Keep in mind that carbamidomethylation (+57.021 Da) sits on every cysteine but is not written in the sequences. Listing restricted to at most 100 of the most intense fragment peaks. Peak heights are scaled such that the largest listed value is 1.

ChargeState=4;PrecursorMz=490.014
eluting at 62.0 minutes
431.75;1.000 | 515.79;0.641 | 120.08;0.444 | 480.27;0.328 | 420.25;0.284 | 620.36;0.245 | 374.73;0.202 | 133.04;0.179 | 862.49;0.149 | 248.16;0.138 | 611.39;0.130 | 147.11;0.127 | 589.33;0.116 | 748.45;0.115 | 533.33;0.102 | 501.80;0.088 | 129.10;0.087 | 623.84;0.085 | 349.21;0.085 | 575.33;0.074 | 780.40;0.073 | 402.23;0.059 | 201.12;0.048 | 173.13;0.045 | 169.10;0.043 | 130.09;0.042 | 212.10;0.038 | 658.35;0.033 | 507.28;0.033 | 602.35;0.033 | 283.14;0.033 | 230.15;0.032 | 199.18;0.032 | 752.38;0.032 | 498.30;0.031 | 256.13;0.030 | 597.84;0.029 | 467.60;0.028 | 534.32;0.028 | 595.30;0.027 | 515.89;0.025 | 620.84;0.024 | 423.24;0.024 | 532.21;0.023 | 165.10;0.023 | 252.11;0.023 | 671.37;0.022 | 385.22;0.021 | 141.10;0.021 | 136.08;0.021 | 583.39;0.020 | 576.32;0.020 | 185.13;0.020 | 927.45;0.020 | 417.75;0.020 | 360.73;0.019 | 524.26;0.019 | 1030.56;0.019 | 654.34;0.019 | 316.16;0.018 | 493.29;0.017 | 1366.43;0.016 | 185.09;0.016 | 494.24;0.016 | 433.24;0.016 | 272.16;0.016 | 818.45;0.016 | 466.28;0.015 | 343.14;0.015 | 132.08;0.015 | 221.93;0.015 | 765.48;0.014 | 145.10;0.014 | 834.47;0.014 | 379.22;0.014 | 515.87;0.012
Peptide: RVELLHNPAFCSLATTK
ID confidence: secure
PTMs: only the fixed ones | Calculated monoisotopic mass: 1956.0251 Da | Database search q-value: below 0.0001 | Organism: Homo sapiens | Precursor neutral mass: 1956.027 Da | Peptide ends: one end was not made by the enzyme
Identified fragments: b7++ at 431.75, b9++ at 515.79, b2-NH3++ at 120.08, b8++ at 480.27, y4 at 420.25, y6 at 620.36, b6++ at 374.73, immonium C(cam) at 133.04, b7 at 862.49, y2 at 248.16, b5 at 611.39, y1 at 147.11, b10++ at 589.33, b6 at 748.45, y5 at 533.33, y1-H2O at 129.10, y3 at 349.21, y7 at 780.40, y4-H2O at 402.23, internal-SL at 201.12, internal-SL-CO at 173.13, internal-PA at 169.10, y1-NH3 at 130.09, internal-NP at 212.10, b9-NH3++ at 507.28, y6-H2O at 602.35, internal-NPA at 283.14, y2-H2O at 230.15, b4 at 498.30, b7-NH3++ at 423.24, internal-HN at 252.11, b3 at 385.22, internal-PA-CO at 141.10, a5 at 583.39, internal-LA at 185.13, internal-PAF at 316.16, internal-SLA at 272.16

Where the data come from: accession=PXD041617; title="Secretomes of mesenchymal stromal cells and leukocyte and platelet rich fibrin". Sample origin: Homo sapiens. Recorded for this sample: material: L-PRF conditioned medium; extract: conditioned medium, 3 kDa ultrafiltration. The protein sample was treated with trypsin for digestion. For these measurements the instrument was LTQ Orbitrap Elite and fragmentation was done by HCD.